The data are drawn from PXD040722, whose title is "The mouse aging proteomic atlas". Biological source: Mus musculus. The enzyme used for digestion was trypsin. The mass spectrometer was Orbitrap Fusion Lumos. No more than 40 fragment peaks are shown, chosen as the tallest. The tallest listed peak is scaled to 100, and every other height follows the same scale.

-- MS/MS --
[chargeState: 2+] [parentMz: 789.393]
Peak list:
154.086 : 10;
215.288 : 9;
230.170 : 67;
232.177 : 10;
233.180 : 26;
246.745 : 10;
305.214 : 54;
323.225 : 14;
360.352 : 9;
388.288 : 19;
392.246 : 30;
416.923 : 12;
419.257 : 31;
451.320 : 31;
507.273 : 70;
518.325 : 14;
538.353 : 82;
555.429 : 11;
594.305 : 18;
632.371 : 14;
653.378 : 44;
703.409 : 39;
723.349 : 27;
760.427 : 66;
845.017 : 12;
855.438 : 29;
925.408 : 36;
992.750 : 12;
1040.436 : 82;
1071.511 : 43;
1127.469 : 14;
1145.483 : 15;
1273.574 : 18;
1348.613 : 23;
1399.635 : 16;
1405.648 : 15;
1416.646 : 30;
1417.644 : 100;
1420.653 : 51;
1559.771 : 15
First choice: [TMTpro]-SDSESDDSK[TMTpro]
Probability: 99%
Not ruled out: n/a
Modified residues: a TMTpro tag on the N-terminus and a TMTpro tag on K9
Theoretical neutral mass: 1576.7714 Da
Explained intensity: 45%
Source protein: Chromobox protein homolog 3 (Cbx3, P23198)
Location: 95-103
Taxon: Mus musculus
Order taken from the database: S5-D6
Fragment assignments: 305.214 (tag ion), 392.246 (b1), 451.320 (y1), 507.273 (b2), 538.353 (y2), 594.305 (b3), 653.378 (y3), 723.349 (b4), 855.438 (y5), 925.408 (b6), 1040.436 (b7), 1071.511 (y7), 1127.469 (b8)